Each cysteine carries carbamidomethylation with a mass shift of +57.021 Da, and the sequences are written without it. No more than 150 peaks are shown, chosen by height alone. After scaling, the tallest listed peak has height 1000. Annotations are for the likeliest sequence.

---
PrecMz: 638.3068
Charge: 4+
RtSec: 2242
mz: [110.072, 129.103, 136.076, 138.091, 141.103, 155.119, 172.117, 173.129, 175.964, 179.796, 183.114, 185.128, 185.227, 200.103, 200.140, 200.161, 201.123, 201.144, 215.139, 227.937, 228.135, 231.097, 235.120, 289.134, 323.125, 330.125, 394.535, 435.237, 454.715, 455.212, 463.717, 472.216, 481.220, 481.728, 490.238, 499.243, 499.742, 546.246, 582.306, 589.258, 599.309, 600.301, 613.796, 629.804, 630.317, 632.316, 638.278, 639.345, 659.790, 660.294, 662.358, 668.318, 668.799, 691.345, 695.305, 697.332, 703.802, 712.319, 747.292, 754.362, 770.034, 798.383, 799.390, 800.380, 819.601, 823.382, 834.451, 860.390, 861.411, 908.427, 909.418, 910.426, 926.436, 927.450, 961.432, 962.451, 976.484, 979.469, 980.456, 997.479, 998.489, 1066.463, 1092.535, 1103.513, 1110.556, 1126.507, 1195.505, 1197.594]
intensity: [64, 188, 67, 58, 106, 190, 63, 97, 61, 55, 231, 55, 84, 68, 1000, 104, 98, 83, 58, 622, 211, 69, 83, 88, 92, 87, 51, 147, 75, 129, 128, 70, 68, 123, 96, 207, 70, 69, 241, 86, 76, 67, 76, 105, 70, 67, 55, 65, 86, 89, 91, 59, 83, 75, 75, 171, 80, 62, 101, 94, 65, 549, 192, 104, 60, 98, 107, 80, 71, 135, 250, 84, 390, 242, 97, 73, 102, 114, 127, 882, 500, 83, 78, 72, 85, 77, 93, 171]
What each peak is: a(2) at 200.14, y(8) at 997.48, y(6) at 798.38, y(8) M+1 at 998.49, y(7) at 926.44, y(7)-NH3 at 909.42, y(4) at 582.31, internal SL-H2O at 183.11, b(2) at 228.14, y(8)^2 at 499.24, y(6) M+1 at 799.39, y(1)-H2O at 129.10, y(5) at 697.33, y(10) at 1197.59, y(3) at 435.24, y(7)-H2O at 908.43, y(7)-NH3^2 at 455.21, y(7)^2 at 463.72, y(8)-NH3 at 980.46, y(8)-H2O at 979.47, internal SL at 201.12, internal SL-CO at 173.13, y(8)-H2O^2 at 490.24, internal CK at 289.13, y(9) at 1110.56, y(7)-NH3 M+1 at 910.43, a(2) M+1 at 201.14, b(12)-NH3^2 at 668.80, internal PH at 235.12, y(9)-H2O at 1092.54, y(10)^2 at 599.31, y(7)-H2O^2 at 454.72, y(8)^2 M+1 at 499.74, internal AQ at 200.10, imm. H at 110.07, b(13)-NH3^2 at 712.32, internal LT at 215.14, internal LA at 185.13
Candidates, best first: {"NLEENPHASLTM(+15.99)SLAQTDFCKK": 0.90}
Modifications: oxidation on M12 | Calculated monoisotopic mass: 2549.1890 Da | Mass error: +3.6 ppm | Intensity explained: 61% | Neutral mass: 2549.198 Da | Order not fixed by the main ion series: N1-L2, E3-M12, C20-K22

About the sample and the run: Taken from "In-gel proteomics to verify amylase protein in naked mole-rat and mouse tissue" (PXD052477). Species listed for the study: Mus musculus and Heterocephalus glaber. Recorded for this sample: extract: in-gel tryptic digest. Protein cleavage by trypsin. Fragment spectra were generated by HCD and measured on Orbitrap Exploris 480.